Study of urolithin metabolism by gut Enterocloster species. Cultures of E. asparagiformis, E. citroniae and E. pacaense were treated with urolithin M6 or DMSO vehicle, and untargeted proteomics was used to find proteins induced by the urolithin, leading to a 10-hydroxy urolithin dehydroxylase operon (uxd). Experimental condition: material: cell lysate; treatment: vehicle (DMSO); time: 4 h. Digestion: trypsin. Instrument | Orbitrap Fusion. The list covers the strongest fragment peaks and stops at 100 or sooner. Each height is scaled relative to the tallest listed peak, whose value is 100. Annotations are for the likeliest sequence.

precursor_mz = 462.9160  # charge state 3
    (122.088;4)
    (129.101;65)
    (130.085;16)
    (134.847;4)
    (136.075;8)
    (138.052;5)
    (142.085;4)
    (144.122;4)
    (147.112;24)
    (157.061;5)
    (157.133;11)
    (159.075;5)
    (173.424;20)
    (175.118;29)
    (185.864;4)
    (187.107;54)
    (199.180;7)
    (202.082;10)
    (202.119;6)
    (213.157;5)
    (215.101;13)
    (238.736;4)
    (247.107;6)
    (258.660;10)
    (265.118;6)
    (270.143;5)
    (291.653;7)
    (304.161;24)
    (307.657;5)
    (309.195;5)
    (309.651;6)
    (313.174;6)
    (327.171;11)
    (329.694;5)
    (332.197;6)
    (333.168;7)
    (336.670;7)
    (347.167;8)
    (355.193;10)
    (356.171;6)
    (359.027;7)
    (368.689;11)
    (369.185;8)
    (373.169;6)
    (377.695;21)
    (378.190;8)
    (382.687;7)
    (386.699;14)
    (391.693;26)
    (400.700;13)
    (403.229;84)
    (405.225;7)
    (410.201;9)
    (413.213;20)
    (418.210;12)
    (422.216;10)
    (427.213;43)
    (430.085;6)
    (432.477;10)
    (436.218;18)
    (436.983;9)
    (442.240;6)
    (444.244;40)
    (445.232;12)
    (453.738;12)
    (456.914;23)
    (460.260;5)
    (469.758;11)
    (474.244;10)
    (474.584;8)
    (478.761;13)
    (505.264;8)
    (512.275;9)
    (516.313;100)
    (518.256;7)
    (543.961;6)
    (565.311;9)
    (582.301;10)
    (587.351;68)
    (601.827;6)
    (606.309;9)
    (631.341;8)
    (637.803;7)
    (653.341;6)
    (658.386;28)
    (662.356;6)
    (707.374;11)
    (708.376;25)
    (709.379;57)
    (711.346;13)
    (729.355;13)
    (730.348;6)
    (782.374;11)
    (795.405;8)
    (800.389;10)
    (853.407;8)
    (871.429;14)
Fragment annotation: {"y1": 175.118, "y3 2+": 202.119, "int(LV)": 213.157, "y4 2+": 258.660, "b5-H2O 2+": 291.653, "y2": 304.161, "y6 2+": 329.694, "b6-H2O 2+": 356.171, "b7-H2O 2+": 391.693, "b7 2+": 400.700, "y3": 403.229, "b8-H2O 2+": 427.213, "b8 2+": 436.218, "precursor-H2O 3+": 456.914, "y4": 516.313, "b5-H2O": 582.301, "y5": 587.351, "y6": 658.386, "b6-H2O": 711.346, "b6": 729.355, "b7-H2O": 782.374, "b7": 800.389, "b8-H2O": 853.407, "b8": 871.429}
Top hit: EKRGEEAALVER (confidence 0.99)
Modified residues: none
Formula: C57H99N19O21
Theoretical neutral mass: 1385.7263 Da
Precursor error: -0.1 ppm
Explained intensity: 41%
Bonds covered: 6 of 11
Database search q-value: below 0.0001
From protein: Phosphoribosylformylglycinamidine synthase (CLOSTASPAR_03086, C0D1E8)
Neutral mass: 1385.726 Da
Residues the ladder does not order: E1-E6